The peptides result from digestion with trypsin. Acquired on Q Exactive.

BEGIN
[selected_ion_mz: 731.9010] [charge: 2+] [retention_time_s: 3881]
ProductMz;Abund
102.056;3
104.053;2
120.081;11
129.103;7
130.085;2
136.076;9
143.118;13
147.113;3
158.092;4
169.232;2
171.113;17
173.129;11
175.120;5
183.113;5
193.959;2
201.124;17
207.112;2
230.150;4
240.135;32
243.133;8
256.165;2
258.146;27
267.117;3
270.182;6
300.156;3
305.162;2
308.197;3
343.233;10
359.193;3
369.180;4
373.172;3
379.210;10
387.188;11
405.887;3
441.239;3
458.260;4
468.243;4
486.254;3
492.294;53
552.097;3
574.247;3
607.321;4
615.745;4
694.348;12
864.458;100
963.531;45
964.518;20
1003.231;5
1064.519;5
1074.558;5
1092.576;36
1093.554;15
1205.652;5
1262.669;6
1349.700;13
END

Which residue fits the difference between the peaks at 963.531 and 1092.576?
The gap is 129.045, which matches glutamate (E), residue mass 129.043.

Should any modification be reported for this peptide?
Nope.

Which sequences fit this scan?
1. ISGLEVGLSDLGFR, probability 99%

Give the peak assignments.
175.12 y1 | 379.21 y3 | 492.29 y4 | 607.32 y5 | 694.35 y6 | 864.46 y8 | 963.53 y9 | 1092.58 y10 | 1205.65 y11 | 1262.67 y12 | 1349.70 y13 | 201.12 b2 | 258.15 b3 | 158.09 y1-NH3 | 305.16 y2-NH3 | 1074.56 y10-H2O | 183.11 b2-H2O | 240.14 b3-H2O | 173.13 a2 | 230.15 a3 | 143.12 internal-GL-CO | 171.11 internal-GL | 243.13 internal-LE | 270.18 internal-VGL | 300.16 internal-GLE | 373.17 internal-GLSD | 387.19 internal-SGLE | 102.06 imm. E | 120.08 imm. F

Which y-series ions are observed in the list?
y1, y3, y4, y5, y6, y8, y9, y10, y11, y12 and y13.